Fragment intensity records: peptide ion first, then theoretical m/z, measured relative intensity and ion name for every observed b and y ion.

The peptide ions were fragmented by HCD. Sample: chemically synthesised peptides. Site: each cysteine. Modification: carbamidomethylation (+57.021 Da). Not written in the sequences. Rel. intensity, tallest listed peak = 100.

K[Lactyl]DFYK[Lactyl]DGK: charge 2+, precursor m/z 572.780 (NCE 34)
147.11: 61.1 [y1]
204.13: 60.3 [y2]
316.15: 79.0 [b2]
319.16: 56.6 [y3]
415.21: 4.6 [y6++]
463.22: 56.5 [b3]
519.28: 69.9 [y4]
626.28: 15.8 [b4]
682.34: 59.5 [y5]
829.41: 94.7 [y6]
941.43: 3.4 [b6]
944.44: 100.0 [y7]

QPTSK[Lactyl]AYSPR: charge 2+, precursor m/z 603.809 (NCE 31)
175.12: 41.5 [y1]
226.12: 9.0 [b2]
272.17: 100.0 [y2]
327.17: 10.3 [b3]
359.20: 21.6 [y3]
397.21: 1.1 [y6++]
414.20: 0.7 [b4]
491.25: 5.5 [y8++]
516.75: 0.9 [b9++]
522.27: 12.0 [y4]
539.78: 3.4 [y9++]
593.30: 22.6 [y5]
793.42: 4.0 [y6]
848.41: 0.6 [b7]
880.45: 4.0 [y7]
935.45: 0.6 [b8]
981.50: 4.7 [y8]
1032.50: 0.7 [b9]

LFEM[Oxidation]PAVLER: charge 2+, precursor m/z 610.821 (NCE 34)
175.12: 93.8 [y1]
261.16: 12.8 [b2]
705.33: 43.7 [b6]
804.40: 100.0 [b7]
917.48: 38.1 [b8]

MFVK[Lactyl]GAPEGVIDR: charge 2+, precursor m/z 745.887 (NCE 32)
175.12: 34.9 [y1]
279.12: 63.7 [b2]
290.15: 3.5 [y2]
378.18: 10.4 [b3]
393.21: 0.6 [y7++]
403.23: 9.5 [y3]
428.73: 0.4 [y8++]
457.24: 0.8 [y9++]
502.30: 1.0 [y4]
557.30: 8.6 [y10++]
559.32: 13.0 [y5]
578.30: 1.8 [b4]
601.32: 0.3 [b11++]
606.83: 2.7 [y11++]
635.32: 2.4 [b5]
680.37: 0.8 [y12++]
688.36: 4.2 [y6]
785.42: 64.1 [y7]
856.45: 9.4 [y8]
913.47: 100.0 [y9]
1088.54: 0.7 [b10]
1113.59: 41.8 [y10]
1212.66: 19.8 [y11]
1359.73: 0.3 [y12]

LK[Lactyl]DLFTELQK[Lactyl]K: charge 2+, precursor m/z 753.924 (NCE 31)
147.11: 30.4 [y1]
314.21: 68.9 [b2]
347.23: 39.6 [y2]
429.23: 100.0 [b3]
475.29: 23.1 [y3]
483.27: 3.9 [y7++]
542.32: 10.2 [b4]
588.37: 19.5 [y4]
597.32: 0.2 [y9++]
697.38: 5.7 [y10++]
717.41: 20.9 [y5]
790.43: 2.2 [b6]
818.46: 41.2 [y6]
919.48: 2.9 [b7]
965.53: 44.5 [y7]
1032.56: 0.5 [b8]
1078.61: 33.4 [y8]
1160.62: 1.6 [b9]
1193.64: 68.1 [y9]
1393.76: 0.7 [y10]

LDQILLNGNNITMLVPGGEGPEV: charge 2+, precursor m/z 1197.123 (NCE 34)
229.12: 7.1 [b2]
344.18: 18.2 [y3]
357.18: 13.8 [b3]
401.20: 14.1 [y4]
470.26: 10.8 [b4]
530.25: 1.7 [y5]
583.34: 7.3 [b5]
587.27: 4.8 [y6]
644.29: 4.2 [y7]
696.43: 3.4 [b6]
741.34: 100.0 [y8]
840.41: 9.0 [y9]

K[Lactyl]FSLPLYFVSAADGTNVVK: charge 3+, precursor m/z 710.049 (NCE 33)
147.11: 43.5 [y1]
173.13: 55.9 [y3++]
348.19: 9.2 [b2]
379.73: 8.3 [b6++]
435.22: 27.1 [b3]
548.31: 9.2 [b4]
617.36: 13.3 [y6]
645.36: 100.0 [b5]
758.44: 94.5 [b6]
964.51: 8.6 [y18++]

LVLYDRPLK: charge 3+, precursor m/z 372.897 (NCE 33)
147.11: 22.1 [y1]
213.16: 15.3 [b2]
257.18: 1.6 [y4++]
260.20: 7.4 [y2]
314.69: 0.6 [y5++]
357.25: 11.1 [y3]
396.22: 6.8 [y6++]
452.77: 5.0 [y7++]
502.30: 0.8 [y8++]
513.35: 27.2 [y4]
628.38: 55.8 [y5]
791.44: 100.0 [y6]
904.53: 16.2 [y7]

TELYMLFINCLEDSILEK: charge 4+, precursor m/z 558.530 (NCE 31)
147.11: 50.3 [y1]
231.10: 10.5 [b2]
276.16: 33.6 [y2]
344.18: 5.6 [b3]
389.24: 49.5 [y3]
502.32: 27.0 [y4]
589.36: 100.0 [y5]
667.34: 23.7 [y11++]
704.38: 1.3 [y6]
740.87: 2.0 [y12++]
751.37: 1.7 [b6]
833.43: 8.0 [y7]
862.93: 13.6 [y14++]
946.51: 3.4 [y8]

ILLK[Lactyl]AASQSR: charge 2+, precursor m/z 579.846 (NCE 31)
175.12: 39.4 [y1]
227.18: 52.2 [b2]
262.15: 14.2 [y2]
340.26: 9.9 [b3]
390.21: 2.5 [y3]
410.22: 10.8 [y7++]
466.76: 26.9 [y8++]
477.24: 19.9 [y4]
523.30: 3.8 [y9++]
540.38: 0.8 [b4]
548.28: 26.6 [y5]
611.41: 4.8 [b5]
619.32: 100.0 [y6]
682.45: 0.8 [b6]
819.43: 57.5 [y7]
932.52: 43.2 [y8]
1045.60: 5.1 [y9]

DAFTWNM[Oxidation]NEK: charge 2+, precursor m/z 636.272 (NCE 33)
147.11: 55.6 [y1]
187.07: 60.2 [b2]
276.16: 5.1 [y2]
334.14: 29.2 [b3]
390.20: 19.4 [y3]
419.18: 12.2 [y6++]
435.19: 14.7 [b4]
469.71: 9.3 [y7++]
537.23: 24.3 [y4]
651.28: 88.6 [y5]
837.36: 100.0 [y6]
938.40: 93.8 [y7]
1085.47: 15.8 [y8]